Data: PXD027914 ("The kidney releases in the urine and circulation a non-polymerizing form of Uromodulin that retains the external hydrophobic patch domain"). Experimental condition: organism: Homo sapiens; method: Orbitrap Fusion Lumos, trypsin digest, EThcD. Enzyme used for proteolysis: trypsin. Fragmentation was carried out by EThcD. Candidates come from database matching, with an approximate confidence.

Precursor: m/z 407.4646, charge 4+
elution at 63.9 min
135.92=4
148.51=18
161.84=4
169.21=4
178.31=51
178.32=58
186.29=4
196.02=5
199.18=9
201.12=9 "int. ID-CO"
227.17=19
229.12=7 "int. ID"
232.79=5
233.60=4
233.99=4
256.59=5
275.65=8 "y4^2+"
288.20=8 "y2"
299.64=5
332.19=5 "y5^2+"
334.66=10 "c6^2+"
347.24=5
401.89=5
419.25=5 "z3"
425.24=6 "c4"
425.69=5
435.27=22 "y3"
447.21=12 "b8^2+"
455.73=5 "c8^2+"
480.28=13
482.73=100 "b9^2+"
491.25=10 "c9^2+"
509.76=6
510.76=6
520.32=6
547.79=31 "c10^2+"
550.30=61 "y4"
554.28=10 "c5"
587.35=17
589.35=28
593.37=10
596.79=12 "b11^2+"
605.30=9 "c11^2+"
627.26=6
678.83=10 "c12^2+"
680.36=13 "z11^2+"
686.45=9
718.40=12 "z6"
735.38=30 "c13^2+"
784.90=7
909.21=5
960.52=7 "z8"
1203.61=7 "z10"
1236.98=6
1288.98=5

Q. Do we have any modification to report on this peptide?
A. No, nothing to report.

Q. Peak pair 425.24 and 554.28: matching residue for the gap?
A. A gap of 129.04 fits glutamate (E), residue mass 129.04.

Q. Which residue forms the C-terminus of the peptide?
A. Arginine, symbol R.

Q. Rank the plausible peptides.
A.
#1 HGGRENLEAIDFLR	near certain, 99%